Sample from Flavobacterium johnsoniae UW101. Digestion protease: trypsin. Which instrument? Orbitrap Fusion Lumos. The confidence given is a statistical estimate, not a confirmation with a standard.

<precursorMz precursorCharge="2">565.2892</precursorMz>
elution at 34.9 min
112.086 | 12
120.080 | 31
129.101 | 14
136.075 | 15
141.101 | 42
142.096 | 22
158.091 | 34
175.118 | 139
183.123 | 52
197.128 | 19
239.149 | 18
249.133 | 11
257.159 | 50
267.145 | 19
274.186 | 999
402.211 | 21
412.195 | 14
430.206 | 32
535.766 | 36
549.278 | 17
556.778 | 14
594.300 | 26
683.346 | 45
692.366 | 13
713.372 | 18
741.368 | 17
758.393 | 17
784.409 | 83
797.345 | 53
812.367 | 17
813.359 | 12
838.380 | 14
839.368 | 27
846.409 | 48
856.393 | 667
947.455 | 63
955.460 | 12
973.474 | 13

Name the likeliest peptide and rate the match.
[+26.0157]-RTYFFDVR
Certainty: 0.90
Close rivals: none in contention

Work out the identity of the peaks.
R-NH3 immonium at 112.09, F immonium at 120.08, Y immonium at 136.08, y1-NH3+ at 158.09, y1+ at 175.12, b1+ at 183.12, y2-NH3+ at 257.16, b2-NH3+ at 267.15, y2+ at 274.19, b3-NH3+ at 430.21, precursor-NH3++ at 556.78, b4+ at 594.30, y5+ at 683.35, a5+ at 713.37, b5+ at 741.37, b6-H2O+ at 838.38, b6-NH3+ at 839.37, y6+ at 846.41, b6+ at 856.39, y7+ at 947.46, b7+ at 955.46

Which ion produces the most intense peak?
m/z 274.186: y2+, the last 2 residues (VR), charge 1+.

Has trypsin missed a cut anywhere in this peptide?
1 missed, following R1.

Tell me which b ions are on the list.
b1, b4, b5, b6 and b7.

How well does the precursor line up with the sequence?
Calculated m/z 565.2931 implies an error of -6.9 ppm.